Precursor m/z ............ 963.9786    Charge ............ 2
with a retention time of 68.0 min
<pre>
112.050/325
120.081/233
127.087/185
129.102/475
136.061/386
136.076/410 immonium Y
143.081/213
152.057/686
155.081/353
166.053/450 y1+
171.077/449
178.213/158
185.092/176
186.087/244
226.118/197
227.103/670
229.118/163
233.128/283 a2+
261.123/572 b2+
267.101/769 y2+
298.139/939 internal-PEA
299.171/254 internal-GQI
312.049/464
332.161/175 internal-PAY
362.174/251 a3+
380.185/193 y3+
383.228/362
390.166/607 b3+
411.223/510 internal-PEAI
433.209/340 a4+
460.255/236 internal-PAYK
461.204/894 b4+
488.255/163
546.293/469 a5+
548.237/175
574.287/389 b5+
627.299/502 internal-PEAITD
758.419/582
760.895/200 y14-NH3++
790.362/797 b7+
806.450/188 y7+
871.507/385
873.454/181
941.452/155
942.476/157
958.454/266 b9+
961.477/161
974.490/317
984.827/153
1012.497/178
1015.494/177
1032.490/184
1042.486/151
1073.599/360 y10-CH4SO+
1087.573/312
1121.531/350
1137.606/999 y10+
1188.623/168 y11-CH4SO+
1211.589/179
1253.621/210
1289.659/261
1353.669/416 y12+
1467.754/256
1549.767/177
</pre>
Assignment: YPEAITDPAYKGQILTM(ox)
Match confidence: secure
Modified residues: oxidation on M17 | Molecular formula: C87H135N19O28S | Calculated monoisotopic mass: 1925.9445 Da | Precursor mass error: -0.9 ppm | Intensity explained: 52% | Cleavages seen: 10 of 16 | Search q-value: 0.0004 | Protein: Carbamoyl-phosphate synthase [ammonia], mitochondrial (CPS1, P31327) | Organism: Homo sapiens | Precursor neutral mass: 1925.943 Da

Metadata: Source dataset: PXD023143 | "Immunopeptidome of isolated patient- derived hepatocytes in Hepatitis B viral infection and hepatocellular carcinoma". The biological material was derived from Homo sapiens. Sample conditions: extract: HLA-I bound peptides (immunoprecipitation). Keep in mind that nobody digested this sample with a protease before measuring it. The instrument was Orbitrap Fusion Lumos, and the fragmentation method was HCD.